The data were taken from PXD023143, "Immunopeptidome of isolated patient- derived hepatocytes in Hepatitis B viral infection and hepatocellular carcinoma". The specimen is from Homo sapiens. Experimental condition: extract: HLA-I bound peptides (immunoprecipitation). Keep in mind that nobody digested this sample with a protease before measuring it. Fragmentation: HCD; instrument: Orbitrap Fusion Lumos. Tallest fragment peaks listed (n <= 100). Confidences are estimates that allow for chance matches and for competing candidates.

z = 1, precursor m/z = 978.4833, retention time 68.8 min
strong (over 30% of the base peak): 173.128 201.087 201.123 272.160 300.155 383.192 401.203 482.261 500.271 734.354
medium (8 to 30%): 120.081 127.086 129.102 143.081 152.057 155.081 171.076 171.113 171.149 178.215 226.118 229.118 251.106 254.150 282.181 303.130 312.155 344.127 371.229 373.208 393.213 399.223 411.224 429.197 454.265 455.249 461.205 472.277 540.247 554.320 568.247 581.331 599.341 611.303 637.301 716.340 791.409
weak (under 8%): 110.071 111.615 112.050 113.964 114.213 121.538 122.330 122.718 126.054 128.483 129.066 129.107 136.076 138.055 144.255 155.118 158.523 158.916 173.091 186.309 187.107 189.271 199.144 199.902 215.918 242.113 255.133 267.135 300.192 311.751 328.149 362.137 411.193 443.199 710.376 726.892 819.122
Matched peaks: 251.106 = y2 +TM, 201.123 = b2 +TV, 272.160 = b3 +A, 401.203 = b4 +E, 500.271 = b5 +V, 599.341 = b6 +V, 362.137 = y3-H2O, 461.205 = y4-H2O, 383.192 = b4-H2O, 482.261 = b5-H2O, 581.331 = b6-H2O, 710.376 = b7-H2O, 173.128 = a2, 373.208 = a4, 472.277 = a5, 300.155 = internal-VAE, 399.223 = internal-VAEV
Proposed peptides:
  TVAEVVETM, high, 99%
Backbone bonds with an ion: 6 of 8
Source protein: Vinculin (VCL, P18206)
Residues: 146-154
Organism: Homo sapiens
Order not shown by the fragments: T1-V2, T8-M9